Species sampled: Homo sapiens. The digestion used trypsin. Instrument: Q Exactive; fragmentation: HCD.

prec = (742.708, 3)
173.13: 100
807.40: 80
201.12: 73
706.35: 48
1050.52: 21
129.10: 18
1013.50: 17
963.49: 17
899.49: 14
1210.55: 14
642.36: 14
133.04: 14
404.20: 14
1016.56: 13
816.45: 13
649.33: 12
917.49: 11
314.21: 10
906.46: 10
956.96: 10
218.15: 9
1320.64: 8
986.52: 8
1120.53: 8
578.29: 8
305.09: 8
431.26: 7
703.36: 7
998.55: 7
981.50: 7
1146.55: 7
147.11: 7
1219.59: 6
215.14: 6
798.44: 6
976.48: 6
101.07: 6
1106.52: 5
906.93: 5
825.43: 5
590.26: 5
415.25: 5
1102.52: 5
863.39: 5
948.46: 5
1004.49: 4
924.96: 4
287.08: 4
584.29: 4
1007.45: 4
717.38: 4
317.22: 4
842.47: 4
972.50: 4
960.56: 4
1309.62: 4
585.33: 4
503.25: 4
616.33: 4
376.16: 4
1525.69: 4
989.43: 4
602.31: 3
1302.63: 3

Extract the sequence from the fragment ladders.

The uncharged mass of the precursor at m/z 742.708 (3+) is 2225.102 Da.

y-ion series, C-terminus onward, starting at 19.018 (water plus a proton):
y1 147.11: +128.09 = K
y2 218.15: +71.04 = A
y3 317.22: +99.07 = V
y4 431.26: +114.04 = N
y5 578.29: +147.03 = M(+15.99)
y6 649.33: +71.04 = A
y7 706.35: +57.02 = G
y8 807.40: +101.05 = T
y(n) 963.49: +156.09 = a gap (could be R, or G + V, in either order)
y(n) 1050.52: +87.03 = S
y(n) 1210.55: +160.03 = C(+57.02)
y(n) 1309.62: +99.07 = V
y(n) 1525.69: +216.07 = a gap (could be D + T, or E + S, in either order)
MH+ - last y ion: 700.42 = an unassigned stretch

b ions in order from the N-terminus, measured from a proton (1.007):
b2 201.12: +200.11 = a gap (could be L/I + S, or T + V, in either order)
b3 314.21: +113.09 = L/I
b4 415.25: +101.04 = T
b(n) 816.45: +401.20 = an unassigned stretch
b(n) 917.49: +101.04 = T
b(n) 1016.56: +99.07 = V
b(n) 1320.64: +304.08 = an unassigned stretch

Between the cleavages of b 415.25 and y 1525.69, by the precursor mass: 286.18 = an unassigned stretch
Between the cleavages of b 816.45 and y 1525.69, by the precursor mass: 115.02 = D
Between the cleavages of b 1320.64 and y 963.49, by the precursor mass: 57.01 = G
Between the cleavages of b 1320.64 and y 807.40, by the precursor mass: 99.08 = V

What the steps support is {200.11}LT{286.18}DTVC[Carbamidomethyl]SGVTGAM[Oxidation]NVAK; they leave the rest open. Any L could be I.

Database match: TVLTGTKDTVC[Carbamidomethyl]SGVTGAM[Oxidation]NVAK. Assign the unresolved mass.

Gap 200.11 -> TV (200.116)
Gap 286.18 -> GTK (286.164)
Calculated mass 2225.103 Da; observed 2225.102 Da.

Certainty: very high
Peak assignments:
a2	173.13
y8	807.40
b2	201.12
y7	706.35
y11	1050.52
y1-H2O	129.10
y20^2	1013.50
y10	963.49
b9-H2O	899.49
y12	1210.55
y7-CH4SO	642.36
imm. C(cam)	133.04
y8^2	404.20
b10	1016.56
b8	816.45
y6	649.33
b9	917.49
b3	314.21
y19^2	956.96
y2	218.15
b13	1320.64
y11-CH4SO	986.52
y5	578.29
internal C[Carbamidomethyl]SG	305.09
y4	431.26
b10-H2O	998.55
y20-CH4SO^2	981.50
y12-CH4SO	1146.55
y1	147.11
internal LT	215.14
b8-H2O	798.44
b4	415.25
y20-H2O^2	1004.49
y19-CH4SO^2	924.96
internal C[Carbamidomethyl]SG-H2O	287.08
y3	317.22
y9-CH4SO	842.47
y13	1309.62
y6-CH4SO	585.33
y15	1525.69
b13-H2O	1302.63